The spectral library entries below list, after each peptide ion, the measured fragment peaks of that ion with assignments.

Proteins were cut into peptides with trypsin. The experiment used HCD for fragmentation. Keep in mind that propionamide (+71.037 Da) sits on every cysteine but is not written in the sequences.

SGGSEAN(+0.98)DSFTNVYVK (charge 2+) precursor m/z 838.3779
[120.08, 46] = F immonium
[129.10, 63] = y1-18
[130.09, 25] = y1-17
[136.08, 30] = Y immonium
[143.12, 11]
[145.06, 32] = b2
[147.11, 56] = y1
[155.08, 17]
[159.08, 11]
[173.09, 14] = internal EA-28
[175.12, 42]
[183.08, 16] = internal EA-18
[184.07, 10] = b3-18
[185.09, 11]
[185.16, 15]
[189.09, 11] = internal SE-28
[199.07, 18] = internal SE-18
[201.09, 27] = internal EA
[202.08, 32] = b3
[204.14, 10]
[217.08, 22] = internal SE
[244.09, 11]
[246.18, 22] = y2
[254.11, 10]
[256.09, 13] = internal GSE-18
[256.13, 15]
[257.13, 12]
[270.11, 10]
[271.10, 23] = b4-18
[274.10, 14] = internal GSE
[289.11, 27] = b4
[291.17, 10]
[301.25, 15]
[337.11, 11]
[348.16, 12]
[382.14, 22]
[400.14, 31] = b5-18
[407.23, 12]
[409.24, 50] = y3
[418.16, 20] = b5
[453.17, 10]
[471.18, 22] = b6-18
[489.19, 15] = b6
[596.30, 10]
[618.37, 15]
[622.35, 18]
[687.48, 11]
[723.40, 23] = y6
[774.47, 39]
[794.51, 26]
[795.51, 63]
[821.50, 18]
[870.47, 13] = y7
[942.38, 11]
[957.50, 44] = y8
[965.43, 18]
[1061.49, 17]
[1072.53, 23] = y9
[1149.61, 33]
[1164.49, 15]
[1175.54, 11]
[1187.56, 100] = y10
[1258.59, 64] = y11
[1387.64, 14] = y12
ID confidence: secure, 99%